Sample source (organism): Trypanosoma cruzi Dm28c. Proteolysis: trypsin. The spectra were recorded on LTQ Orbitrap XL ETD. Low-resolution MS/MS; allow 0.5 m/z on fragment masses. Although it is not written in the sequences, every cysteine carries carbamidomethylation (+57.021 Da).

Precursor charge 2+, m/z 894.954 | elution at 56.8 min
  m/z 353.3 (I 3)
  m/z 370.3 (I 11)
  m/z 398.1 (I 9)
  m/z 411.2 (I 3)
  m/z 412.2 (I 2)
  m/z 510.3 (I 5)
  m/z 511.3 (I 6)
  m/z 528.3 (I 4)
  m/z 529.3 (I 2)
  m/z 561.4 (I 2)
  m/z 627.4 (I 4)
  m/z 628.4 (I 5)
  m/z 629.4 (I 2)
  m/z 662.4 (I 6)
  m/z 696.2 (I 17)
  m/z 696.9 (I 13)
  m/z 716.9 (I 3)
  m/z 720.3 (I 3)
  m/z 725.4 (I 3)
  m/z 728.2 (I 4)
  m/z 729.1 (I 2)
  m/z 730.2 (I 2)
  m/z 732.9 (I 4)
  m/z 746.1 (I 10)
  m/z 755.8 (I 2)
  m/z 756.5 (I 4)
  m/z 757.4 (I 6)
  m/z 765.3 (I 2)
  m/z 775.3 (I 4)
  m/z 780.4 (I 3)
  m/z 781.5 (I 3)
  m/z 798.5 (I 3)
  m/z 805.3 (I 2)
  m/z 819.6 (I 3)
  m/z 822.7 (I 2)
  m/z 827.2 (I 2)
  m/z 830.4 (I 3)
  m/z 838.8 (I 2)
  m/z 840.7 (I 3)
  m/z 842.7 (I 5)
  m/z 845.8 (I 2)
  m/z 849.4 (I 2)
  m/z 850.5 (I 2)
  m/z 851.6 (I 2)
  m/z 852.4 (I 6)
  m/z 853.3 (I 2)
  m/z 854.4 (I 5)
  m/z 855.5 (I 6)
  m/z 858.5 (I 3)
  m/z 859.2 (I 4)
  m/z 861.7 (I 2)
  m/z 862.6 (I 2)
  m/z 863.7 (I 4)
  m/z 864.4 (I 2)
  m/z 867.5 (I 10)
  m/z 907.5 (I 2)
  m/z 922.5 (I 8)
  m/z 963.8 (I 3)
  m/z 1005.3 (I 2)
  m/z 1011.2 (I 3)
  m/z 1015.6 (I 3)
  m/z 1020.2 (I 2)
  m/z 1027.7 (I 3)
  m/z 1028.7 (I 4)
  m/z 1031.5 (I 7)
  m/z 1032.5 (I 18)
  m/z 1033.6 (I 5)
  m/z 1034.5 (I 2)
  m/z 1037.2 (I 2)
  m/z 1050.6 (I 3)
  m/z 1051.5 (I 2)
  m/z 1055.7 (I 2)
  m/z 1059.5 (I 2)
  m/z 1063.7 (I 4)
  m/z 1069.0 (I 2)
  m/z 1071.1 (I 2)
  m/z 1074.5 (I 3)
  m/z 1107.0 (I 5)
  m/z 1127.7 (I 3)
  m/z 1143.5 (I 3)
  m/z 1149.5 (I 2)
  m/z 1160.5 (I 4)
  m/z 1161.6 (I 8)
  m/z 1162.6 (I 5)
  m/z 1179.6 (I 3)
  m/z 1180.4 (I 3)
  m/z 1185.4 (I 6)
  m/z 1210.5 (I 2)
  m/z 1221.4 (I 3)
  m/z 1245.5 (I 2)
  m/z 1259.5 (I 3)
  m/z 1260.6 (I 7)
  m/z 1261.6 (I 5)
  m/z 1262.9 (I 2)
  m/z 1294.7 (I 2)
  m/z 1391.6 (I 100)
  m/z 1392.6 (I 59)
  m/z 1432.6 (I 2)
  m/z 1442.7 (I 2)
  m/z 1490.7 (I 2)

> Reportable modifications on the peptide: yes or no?
Modifications to report: none.

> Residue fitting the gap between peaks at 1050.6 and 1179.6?
Spacing 129.0 -> glutamate (E), residue mass 129.0.

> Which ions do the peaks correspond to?
y5 561.4
y6 +T 662.4
y8 +FI 922.5
y9 +Q 1050.6
y10 +E 1179.6
y11 +D 1294.7
y12 +P 1391.6
y12²⁺ 696.2
y13 +V 1490.7
y13²⁺ 746.1
b5 398.1
b9 867.5
b11 +FI 1127.7
b14 +TDV 1442.7
y7-H2O 757.4
y9-H2O 1032.5
y10-H2O 1161.6
b9-H2O 849.4
a5 370.3
y10 13C 1180.4
y12 13C 1392.6

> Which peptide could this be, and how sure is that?
LGGAVPDEQFITDVAEK
Probability correct: 0.99